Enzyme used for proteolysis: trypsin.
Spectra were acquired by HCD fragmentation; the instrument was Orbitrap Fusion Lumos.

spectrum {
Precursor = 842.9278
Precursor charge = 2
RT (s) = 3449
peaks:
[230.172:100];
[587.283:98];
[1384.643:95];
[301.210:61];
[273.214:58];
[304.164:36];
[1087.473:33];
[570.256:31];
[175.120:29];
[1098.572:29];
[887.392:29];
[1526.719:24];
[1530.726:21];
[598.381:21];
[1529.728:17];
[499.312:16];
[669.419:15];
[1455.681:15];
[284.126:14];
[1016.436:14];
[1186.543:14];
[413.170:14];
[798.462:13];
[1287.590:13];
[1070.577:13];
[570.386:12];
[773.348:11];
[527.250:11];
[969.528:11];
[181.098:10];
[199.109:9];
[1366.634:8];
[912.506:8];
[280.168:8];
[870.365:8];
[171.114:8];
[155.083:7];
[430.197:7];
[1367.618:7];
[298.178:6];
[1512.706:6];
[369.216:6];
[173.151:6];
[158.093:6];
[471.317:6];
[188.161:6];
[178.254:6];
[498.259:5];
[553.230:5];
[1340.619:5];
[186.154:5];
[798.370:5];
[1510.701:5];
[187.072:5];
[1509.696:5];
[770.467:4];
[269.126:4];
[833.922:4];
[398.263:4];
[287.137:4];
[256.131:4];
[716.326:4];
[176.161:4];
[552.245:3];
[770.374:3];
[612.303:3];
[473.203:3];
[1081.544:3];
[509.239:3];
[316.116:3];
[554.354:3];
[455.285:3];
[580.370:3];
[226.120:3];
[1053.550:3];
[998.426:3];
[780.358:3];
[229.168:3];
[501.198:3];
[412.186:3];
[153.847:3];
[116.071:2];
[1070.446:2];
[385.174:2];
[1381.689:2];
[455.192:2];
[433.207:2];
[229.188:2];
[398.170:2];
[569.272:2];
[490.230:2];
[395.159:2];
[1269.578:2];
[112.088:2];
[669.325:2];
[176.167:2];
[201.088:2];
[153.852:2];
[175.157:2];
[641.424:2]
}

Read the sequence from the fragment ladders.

The uncharged mass of the precursor at m/z 842.9278 (2+) is 1683.841 Da.

Start at 19.018 (water plus a proton) and follow the y series from the C-terminus:
y1 175.120: +156.102 = R
y2 304.164: +129.044 = E
y3 433.207: +129.043 = E
y4 490.230: +57.023 = G
y5 587.283: +97.053 = P
y6 716.326: +129.043 = E
y7 773.348: +57.022 = G
y8 887.392: +114.044 = N
y9 1016.436: +129.044 = E
y10 1087.473: +71.037 = A
y11 1186.543: +99.070 = V
y12 1287.590: +101.047 = T
y13 1384.643: +97.053 = P
From the end of the y ladder to the whole peptide (MH+): 300.21 = A with the terminal +229.16

Starting from a proton (1.007), the b series reads from the N-terminus:
b1 301.210: +300.203 = A with the terminal +229.16
b2 398.263: +97.053 = P
b3 499.312: +101.049 = T
b4 598.381: +99.069 = V
b5 669.419: +71.038 = A
b6 798.462: +129.043 = E
b7 912.506: +114.044 = N
b8 969.528: +57.022 = G
b9 1098.572: +129.044 = E
b 1381.689: +283.117 = perhaps P + W (order unknown)
Interval from the last b ion to the full peptide (MH+ less H2O): 285.15 = perhaps E + R, or V + W (order unknown)

The sequence assigned to this spectrum is (tmt)-APTVAENGEPGEER, and its computed mass is 1683.827 Da.

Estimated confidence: 0.99
Ions assigned: [(112.088, "immonium R-NH3"), (155.083, "internal PG"), (158.093, "y1-NH3+"), (171.114, "internal VA"), (175.120, "y1+"), (181.098, "internal PT-H2O"), (187.072, "internal GE"), (199.109, "internal PT"), (201.088, "internal AE"), (230.172, "cleaved tag"), (273.214, "a1+"), (280.168, "internal PTV-H2O"), (284.126, "internal GEP"), (287.137, "y2-NH3+"), (298.178, "internal PTV"), (301.210, "b1+"), (304.164, "y2+"), (316.116, "internal GEE"), (369.216, "internal PTVA"), (398.170, "internal NGEP"), (398.263, "b2+"), (413.170, "internal EPGE"), (433.207, "y3+"), (471.317, "a3+"), (473.203, "y4-NH3+"), (490.230, "y4+"), (498.259, "internal PTVAE"), (499.312, "b3+"), (569.272, "y5-H2O+"), (570.256, "y5-NH3+"), (570.386, "a4+"), (580.370, "b4-H2O+"), (587.283, "y5+"), (598.381, "b4+"), (612.303, "internal PTVAEN"), (641.424, "a5+"), (669.419, "b5+"), (716.326, "y6+"), (770.467, "a6+"), (773.348, "y7+"), (798.462, "b6+"), (833.922, "parent-H2O++"), (870.365, "y8-NH3+"), (887.392, "y8+"), (912.506, "b7+"), (969.528, "b8+"), (998.426, "y9-H2O+"), (1016.436, "y9+"), (1070.446, "y10-NH3+"), (1070.577, "a9+"), (1081.544, "b9-NH3+"), (1087.473, "y10+"), (1098.572, "b9+"), (1186.543, "y11+"), (1269.578, "y12-H2O+"), (1287.590, "y12+"), (1366.634, "y13-H2O+"), (1367.618, "y13-NH3+"), (1381.689, "b12+"), (1384.643, "y13+")]